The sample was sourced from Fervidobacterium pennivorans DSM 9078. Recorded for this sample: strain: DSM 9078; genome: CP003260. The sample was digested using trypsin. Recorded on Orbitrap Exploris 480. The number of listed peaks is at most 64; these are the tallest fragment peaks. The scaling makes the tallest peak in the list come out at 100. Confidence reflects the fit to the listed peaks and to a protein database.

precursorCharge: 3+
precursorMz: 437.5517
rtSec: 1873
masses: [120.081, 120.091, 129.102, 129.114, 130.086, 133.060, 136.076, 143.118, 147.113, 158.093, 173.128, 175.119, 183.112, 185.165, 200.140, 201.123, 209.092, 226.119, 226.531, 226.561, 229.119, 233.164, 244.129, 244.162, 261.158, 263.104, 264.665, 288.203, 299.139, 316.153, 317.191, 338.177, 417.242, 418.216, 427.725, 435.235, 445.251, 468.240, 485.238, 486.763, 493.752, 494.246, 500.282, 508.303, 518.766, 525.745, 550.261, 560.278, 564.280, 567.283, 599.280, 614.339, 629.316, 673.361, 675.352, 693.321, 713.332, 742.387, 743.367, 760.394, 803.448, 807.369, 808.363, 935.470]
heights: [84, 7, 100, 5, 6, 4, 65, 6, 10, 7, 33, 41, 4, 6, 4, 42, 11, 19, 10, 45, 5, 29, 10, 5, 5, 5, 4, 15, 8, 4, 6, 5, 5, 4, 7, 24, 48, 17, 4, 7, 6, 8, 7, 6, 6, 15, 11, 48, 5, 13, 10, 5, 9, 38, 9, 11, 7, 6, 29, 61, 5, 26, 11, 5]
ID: LFDKNEM[Oxidation]ELR, probability 50% or LFDKNEM[Oxidation]EIR, probability 50%
Interpreted peaks for the leading candidate: 175.119 y1, 288.203 y2, 417.242 y3, 564.280 y4, 693.321 y5, 807.369 y6, 935.470 y7, 468.240 y7++, 525.745 y8++, 599.280 y9++, 261.158 b2, 158.093 y1-NH3, 500.282 y4-CH4SO, 743.367 y6-CH4SO, 567.283 y9-CH4SO++, 244.129 b4-NH3++, 233.164 a2, 120.081 F immonium, 129.114 R immonium